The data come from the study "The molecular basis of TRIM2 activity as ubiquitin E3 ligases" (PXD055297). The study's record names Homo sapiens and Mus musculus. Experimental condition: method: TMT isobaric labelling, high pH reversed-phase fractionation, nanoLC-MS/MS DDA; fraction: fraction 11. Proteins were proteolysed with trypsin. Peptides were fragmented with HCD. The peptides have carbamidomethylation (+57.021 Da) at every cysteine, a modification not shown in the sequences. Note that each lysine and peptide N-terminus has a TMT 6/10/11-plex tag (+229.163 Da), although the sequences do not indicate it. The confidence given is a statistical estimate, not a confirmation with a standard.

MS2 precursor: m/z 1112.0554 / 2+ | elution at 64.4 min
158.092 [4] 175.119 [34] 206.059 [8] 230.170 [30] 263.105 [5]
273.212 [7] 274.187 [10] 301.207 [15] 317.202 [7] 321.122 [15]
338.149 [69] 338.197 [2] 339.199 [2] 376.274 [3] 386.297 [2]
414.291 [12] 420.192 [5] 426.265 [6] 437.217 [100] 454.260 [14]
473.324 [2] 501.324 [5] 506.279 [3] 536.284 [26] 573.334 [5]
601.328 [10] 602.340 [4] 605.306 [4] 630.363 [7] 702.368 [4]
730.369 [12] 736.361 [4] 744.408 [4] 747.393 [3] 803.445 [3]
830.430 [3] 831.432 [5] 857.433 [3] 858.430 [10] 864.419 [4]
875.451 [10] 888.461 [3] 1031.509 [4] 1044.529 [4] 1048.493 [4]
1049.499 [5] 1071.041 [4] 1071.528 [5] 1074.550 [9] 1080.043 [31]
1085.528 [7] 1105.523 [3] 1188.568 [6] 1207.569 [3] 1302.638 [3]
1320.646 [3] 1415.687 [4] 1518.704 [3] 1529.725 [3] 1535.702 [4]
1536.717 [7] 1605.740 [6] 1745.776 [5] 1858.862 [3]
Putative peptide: ALSENSGM[+15.9949]NPIQTMTEVR - confident
Matched intensity: 33% | Cleavages seen: 12 of 17 | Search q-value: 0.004 | Cleavage: one end was not made by the enzyme
Marked peaks:
ion	m/z
y1+	175.119
precursor-CH4SO++	1080.043
whole tag	230.170
b1+	301.207
b2+	414.291
y2+	274.187
y9+	1074.550
a1+	273.212
b4+	630.363
b6+	831.432
b3+	501.324
b5+	744.408
y1-NH3+	158.092
y7+	864.419
y13-CH4SO+	1415.687
y6+	736.361
y14-CH4SO+	1529.725
a6+	803.445
b7+	888.461
a2+	386.297
a3+	473.324